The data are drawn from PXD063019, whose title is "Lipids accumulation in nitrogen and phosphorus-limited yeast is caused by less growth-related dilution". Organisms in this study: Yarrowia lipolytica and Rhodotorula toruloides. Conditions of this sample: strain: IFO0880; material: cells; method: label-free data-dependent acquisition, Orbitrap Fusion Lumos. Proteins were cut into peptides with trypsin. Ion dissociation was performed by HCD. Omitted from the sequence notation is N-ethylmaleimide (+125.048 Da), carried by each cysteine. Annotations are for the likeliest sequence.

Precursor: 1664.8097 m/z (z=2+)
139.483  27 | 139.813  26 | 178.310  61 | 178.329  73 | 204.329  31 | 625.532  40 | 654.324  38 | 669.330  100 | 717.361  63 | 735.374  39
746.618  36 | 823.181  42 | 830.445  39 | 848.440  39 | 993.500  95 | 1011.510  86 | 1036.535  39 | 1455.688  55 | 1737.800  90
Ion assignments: y6+ = 669.330; b9-H2O+ = 993.500; y16+ = 1737.800; b9+ = 1011.510; b7-H2O+ = 717.361; y13+ = 1455.688; b8+ = 848.440; b8-H2O+ = 830.445; b7+ = 735.374
Proposed peptide: GSVQYLSLYPGDPLTPGQPSYNPDLPNAPDR, probability 60%
Measured neutral mass: 3327.605 Da